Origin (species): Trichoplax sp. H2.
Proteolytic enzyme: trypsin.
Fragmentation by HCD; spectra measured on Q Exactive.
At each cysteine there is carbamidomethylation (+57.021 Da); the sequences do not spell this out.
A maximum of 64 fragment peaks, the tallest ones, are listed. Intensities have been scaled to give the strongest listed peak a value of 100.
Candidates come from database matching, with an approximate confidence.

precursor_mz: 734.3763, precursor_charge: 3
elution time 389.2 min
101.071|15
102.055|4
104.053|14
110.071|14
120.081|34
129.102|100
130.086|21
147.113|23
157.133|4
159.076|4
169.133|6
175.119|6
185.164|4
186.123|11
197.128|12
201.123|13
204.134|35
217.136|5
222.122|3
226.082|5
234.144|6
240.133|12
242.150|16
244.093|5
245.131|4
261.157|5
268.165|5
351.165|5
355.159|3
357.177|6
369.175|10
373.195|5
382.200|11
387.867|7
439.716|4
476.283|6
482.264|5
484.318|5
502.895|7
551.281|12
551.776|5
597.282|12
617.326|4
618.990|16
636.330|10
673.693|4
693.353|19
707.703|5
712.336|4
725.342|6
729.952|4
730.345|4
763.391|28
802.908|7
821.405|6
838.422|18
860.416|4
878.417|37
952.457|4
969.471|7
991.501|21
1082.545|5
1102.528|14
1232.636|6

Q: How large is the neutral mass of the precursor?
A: 2200.107 Da, where the mass equals 3 times (m/z − 1.00728).

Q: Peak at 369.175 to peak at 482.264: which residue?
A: The residue matching the gap of 113.089 is leucine or isoleucine (L/I), residue mass 113.084.

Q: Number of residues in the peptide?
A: Its length is 19 residues.

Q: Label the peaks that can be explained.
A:
- 147.113: y1 +K
- 234.144: y2 +S
- 476.283: y4 +NK
- 763.391: y7 +GTE
- 382.200: y7(2+)
- 878.417: y8 +D
- 439.716: y8(2+)
- 991.501: y9 +L
- 1232.636: y11 +LQ
- 802.908: y14(2+) +QLM
- 860.416: y15(2+) +D
- 240.133: b2 +[-17.0265]-QK
- 369.175: b3 +E
- 482.264: b4 +L
- 597.282: b5 +D
- 725.342: b6 +Q
- 838.422: b7 +L
- 969.471: b8 +M
- 1082.545: b9 +L
- 129.102: y1-H2O
- 130.086: y1-NH3
- 373.195: y7-H2O(2+)
- 1102.528: y10-NH3
- 551.281: y10-H2O(2+)
- 551.776: y10-NH3(2+)
- 222.122: b2-H2O
- 351.165: b3-H2O
- 821.405: b7-NH3
- 952.457: b8-NH3
- 159.076: internal-GT
- 217.136: internal-LM-CO
- 242.150: internal-QL
- 244.093: internal-DQ
- 245.131: internal-LM
- 357.177: internal-LDQ
- 101.071: imm. Q
- 102.055: imm. E
- 104.053: imm. M

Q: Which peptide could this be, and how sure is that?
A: [-17.0265]-QKELDQLMLQLDGTENKSK 99%

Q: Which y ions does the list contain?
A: y1, y2, y4, y7, y8, y9, y11, y14 and y15.

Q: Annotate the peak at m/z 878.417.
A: Ion: y8. m/z: 878.417. Corresponds to the last 8 residues (DGTENKSK), charge 1+.

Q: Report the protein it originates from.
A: Enolase (TRIADDRAFT_37880, B3RZY5, Trichoplax adhaerens), residues 91 to 109.